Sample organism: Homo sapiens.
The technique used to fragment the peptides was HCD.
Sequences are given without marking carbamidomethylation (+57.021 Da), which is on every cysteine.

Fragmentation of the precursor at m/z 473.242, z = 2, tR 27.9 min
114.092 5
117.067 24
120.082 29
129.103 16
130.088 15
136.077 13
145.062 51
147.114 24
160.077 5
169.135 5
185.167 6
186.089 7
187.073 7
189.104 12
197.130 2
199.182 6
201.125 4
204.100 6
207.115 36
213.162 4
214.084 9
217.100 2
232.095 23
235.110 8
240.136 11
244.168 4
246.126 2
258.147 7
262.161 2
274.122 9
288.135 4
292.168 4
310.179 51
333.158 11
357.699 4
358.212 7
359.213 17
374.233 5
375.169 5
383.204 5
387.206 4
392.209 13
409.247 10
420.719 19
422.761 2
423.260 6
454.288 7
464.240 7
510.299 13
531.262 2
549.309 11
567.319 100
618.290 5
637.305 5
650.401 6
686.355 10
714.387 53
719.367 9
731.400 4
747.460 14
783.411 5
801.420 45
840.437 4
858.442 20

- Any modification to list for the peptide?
  Negative.

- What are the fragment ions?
  y1 at 147.114, y2 at 310.179, y3 at 409.247, y4 at 510.299, y5 at 567.319, y6 at 714.387, y6++ at 357.699, y7 at 801.420, y8 at 858.442, b2 at 145.062, b3 at 232.095, y1-H2O at 129.103, y1-NH3 at 130.088, y2-H2O at 292.168, y5-H2O at 549.309, y7-H2O at 783.411, y7-H2O++ at 392.209, y8-H2O at 840.437, y8-H2O++ at 420.719, b3-H2O at 214.084, b7-H2O at 618.290, a2 at 117.067, a3 at 204.100, parent-H2O++ at 464.240, int(TV) at 201.125, int(SF-CO) at 207.115, int(SF-H2O) at 217.100, int(SF) at 235.110, int(GTV-H2O) at 240.136, int(GTV) at 258.147, imm(F) at 120.082, imm(Y) at 136.077

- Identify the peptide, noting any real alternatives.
  SGSFGTVYK (confidence 99%)

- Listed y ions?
  y1, y2, y3, y4, y5, y6, y7 and y8.

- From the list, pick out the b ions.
  b2 and b3.

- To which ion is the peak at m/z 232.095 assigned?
  Ion b3 is the peak at m/z 232.095: the first 3 residues (SGS), charge 1+.